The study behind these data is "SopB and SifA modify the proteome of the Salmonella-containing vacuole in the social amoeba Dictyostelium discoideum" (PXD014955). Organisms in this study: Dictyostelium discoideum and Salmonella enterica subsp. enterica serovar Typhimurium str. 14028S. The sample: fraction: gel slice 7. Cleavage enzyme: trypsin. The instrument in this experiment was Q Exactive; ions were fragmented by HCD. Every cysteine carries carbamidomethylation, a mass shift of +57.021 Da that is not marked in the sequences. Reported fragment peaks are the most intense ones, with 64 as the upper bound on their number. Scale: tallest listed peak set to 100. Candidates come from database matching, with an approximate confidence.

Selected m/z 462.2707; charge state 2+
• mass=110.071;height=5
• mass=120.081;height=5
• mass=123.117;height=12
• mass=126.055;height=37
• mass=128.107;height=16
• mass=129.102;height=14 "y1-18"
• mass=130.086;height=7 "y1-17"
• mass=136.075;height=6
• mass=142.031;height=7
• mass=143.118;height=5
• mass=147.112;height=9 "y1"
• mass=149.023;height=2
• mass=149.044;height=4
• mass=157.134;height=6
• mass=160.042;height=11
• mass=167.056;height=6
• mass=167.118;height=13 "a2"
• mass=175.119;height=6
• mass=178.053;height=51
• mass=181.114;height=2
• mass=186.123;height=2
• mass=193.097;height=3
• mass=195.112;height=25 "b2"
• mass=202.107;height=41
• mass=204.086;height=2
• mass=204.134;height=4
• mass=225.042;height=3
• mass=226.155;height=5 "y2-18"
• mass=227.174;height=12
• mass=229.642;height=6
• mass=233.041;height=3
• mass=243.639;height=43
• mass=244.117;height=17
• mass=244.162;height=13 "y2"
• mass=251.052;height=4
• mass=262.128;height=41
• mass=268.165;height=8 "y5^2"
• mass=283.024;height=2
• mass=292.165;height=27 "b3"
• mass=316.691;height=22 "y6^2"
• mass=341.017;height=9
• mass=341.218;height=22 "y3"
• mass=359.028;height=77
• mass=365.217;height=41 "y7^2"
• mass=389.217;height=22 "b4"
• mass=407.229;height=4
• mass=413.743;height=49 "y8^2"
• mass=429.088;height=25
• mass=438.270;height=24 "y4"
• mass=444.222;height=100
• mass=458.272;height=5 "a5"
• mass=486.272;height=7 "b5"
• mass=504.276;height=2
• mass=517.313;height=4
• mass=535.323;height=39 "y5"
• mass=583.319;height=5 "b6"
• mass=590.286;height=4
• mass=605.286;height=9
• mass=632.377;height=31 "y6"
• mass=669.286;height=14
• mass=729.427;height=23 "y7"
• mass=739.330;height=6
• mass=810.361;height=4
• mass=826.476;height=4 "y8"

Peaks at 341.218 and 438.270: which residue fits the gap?
They sit 97.052 apart, and that matches proline (P) (residue mass 97.053).

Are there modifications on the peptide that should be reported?
No.

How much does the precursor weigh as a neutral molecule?
A neutral mass of 922.527 Da follows from (m/z − 1.00728) × 2.

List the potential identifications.
1. PPPPPPPPK | 99%

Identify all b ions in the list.
b2, b3, b4, b5 and b6.